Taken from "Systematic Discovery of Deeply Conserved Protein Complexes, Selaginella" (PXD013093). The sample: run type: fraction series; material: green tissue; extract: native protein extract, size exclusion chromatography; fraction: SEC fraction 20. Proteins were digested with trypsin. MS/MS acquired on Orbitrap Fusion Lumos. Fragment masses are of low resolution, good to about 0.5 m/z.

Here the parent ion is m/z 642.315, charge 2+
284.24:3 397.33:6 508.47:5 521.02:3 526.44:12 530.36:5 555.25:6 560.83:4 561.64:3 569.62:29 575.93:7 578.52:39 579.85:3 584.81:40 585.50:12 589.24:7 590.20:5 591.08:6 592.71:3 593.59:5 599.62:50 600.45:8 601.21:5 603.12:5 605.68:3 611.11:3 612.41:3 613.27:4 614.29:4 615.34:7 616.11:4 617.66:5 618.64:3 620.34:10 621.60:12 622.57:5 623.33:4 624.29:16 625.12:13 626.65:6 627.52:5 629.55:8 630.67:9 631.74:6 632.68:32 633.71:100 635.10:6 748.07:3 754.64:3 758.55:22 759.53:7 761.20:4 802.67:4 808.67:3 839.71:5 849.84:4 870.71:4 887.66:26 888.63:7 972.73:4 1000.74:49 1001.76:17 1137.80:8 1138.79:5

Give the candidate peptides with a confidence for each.
DREEIDEIHK
Reliability: 98%

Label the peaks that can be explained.
* 633.71 = precursor-H2O++
* 1000.74 = b8
* 584.81 = y9++
* 569.62 = b9++
* 887.66 = b7
* 758.55 = b6
* 1001.76 = b8 13C
* 526.44 = y4
* 1137.80 = b9
* 888.63 = b7 13C
* 759.53 = b6 13C
* 530.36 = b4
* 1138.79 = b9 13C
* 508.47 = y4-H2O
* 972.73 = a8
* 754.64 = y6